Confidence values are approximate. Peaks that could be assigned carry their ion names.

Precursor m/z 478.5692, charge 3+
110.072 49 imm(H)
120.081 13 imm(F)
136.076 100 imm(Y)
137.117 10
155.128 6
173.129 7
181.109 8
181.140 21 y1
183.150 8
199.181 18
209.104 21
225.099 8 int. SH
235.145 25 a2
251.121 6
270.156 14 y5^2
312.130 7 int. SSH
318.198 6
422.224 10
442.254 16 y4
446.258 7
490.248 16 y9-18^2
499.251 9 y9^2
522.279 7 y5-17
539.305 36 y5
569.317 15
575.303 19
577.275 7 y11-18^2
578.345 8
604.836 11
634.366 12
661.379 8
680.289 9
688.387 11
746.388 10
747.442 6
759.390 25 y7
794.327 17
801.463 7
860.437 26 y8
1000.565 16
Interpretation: VYSSHTGYPGGFR[+6.0201]
ID confidence: 0.99
Modified residues: a heavy SILAC label on R13
Elemental formula: C59[13C]6H90N18O19
Monoisotopic mass: 1432.6831 Da
Mass error: +1.9 ppm
Intensity explained: 60%
Cleavages seen: 6 of 12
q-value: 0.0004
Source protein: Large ribosomal subunit protein uL13m (MRPL13, Q9BYD1)
Position in protein: 76-88
Organism: Homo sapiens
Order not shown by the fragments: V1-S4, G7-Y8, G10-F12

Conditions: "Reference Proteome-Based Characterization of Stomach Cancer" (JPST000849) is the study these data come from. Biological source: Homo sapiens. Digestion: trypsin. How were the spectra acquired? On Q Exactive, using HCD.